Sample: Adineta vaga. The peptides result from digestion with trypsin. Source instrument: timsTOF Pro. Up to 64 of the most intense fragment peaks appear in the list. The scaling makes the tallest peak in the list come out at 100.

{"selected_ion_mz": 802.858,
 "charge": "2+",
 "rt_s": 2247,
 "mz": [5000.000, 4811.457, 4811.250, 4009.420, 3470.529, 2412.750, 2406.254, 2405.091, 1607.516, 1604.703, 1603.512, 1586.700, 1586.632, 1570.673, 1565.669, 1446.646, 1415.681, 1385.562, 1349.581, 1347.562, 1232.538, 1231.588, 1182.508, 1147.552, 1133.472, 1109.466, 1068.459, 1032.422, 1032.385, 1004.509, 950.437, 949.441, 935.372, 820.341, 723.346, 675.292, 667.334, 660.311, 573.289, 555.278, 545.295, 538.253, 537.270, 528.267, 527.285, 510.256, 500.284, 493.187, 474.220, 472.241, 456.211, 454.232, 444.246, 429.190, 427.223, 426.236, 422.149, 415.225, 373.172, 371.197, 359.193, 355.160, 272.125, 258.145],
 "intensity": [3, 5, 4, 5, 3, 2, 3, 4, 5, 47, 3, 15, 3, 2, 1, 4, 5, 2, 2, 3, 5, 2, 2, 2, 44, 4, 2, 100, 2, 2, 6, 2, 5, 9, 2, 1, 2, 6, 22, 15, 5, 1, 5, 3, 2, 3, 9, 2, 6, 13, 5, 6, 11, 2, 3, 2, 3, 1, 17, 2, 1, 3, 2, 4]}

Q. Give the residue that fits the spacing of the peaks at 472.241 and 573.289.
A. For a gap of 101.048, the match is threonine (T), with residue mass 101.048.

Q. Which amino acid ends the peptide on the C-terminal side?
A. R = arginine.

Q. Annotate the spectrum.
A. [(500.28, "y4+"), (660.31, "y5+"), (820.34, "y6+"), (935.37, "y7+"), (1032.42, "y8+"), (1133.47, "y9+"), (1232.54, "y10+"), (1347.56, "y11+"), (1446.65, "y12+"), (258.15, "b3+"), (373.17, "b4+"), (472.24, "b5+"), (573.29, "b6+"), (355.16, "b4-H2O+"), (454.23, "b5-H2O+"), (555.28, "b6-H2O+"), (444.25, "a5+"), (545.30, "a6+"), (1604.70, "precursor+"), (272.13, "int(GVD)")]

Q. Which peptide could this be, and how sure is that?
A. TGVDVTPDC(+57.02)C(+57.02)PEVR
Match probability: 0.99